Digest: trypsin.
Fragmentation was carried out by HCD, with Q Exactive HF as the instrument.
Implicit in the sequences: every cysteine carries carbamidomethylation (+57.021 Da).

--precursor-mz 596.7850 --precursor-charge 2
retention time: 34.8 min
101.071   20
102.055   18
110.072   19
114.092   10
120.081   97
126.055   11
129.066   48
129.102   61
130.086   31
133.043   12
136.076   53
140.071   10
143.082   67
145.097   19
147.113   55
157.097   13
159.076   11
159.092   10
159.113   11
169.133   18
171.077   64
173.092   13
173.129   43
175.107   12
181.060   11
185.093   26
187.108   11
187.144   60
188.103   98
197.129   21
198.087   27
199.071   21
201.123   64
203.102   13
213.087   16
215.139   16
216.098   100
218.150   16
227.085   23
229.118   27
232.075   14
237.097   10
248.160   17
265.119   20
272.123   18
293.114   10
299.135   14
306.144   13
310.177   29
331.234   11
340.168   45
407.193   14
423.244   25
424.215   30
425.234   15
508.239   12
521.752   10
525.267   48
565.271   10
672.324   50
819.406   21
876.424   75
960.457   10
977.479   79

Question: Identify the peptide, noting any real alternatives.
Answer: NTTGFFTNYK
How sure: 99%

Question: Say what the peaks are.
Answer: b2+ 216.098, a2+ 188.103, imm. F 120.081, y8+ 977.479, y7+ 876.424, y1-H2O+ 129.102, y1+ 147.113, imm. Y 136.076, y4+ 525.267, y1-NH3+ 130.086, y3+ 424.215, y2+ 310.177, b2-H2O+ 198.087, internal TT-H2O 185.093, b2-NH3+ 199.071, y6+ 819.406, b3-H2O+ 299.135, y3-NH3+ 407.193, internal TGF 306.144, internal TT 203.102, y4-NH3+ 508.239, internal TT-CO 175.107, internal TG 159.076, y8-NH3+ 960.457

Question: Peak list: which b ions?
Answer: b2.

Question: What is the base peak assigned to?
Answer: Peak m/z 216.098 -> b2+: the first 2 residues (NT), charge 1+.

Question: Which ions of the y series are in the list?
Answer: y1, y2, y3, y4, y6, y7 and y8.

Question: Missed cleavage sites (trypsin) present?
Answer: No missed sites.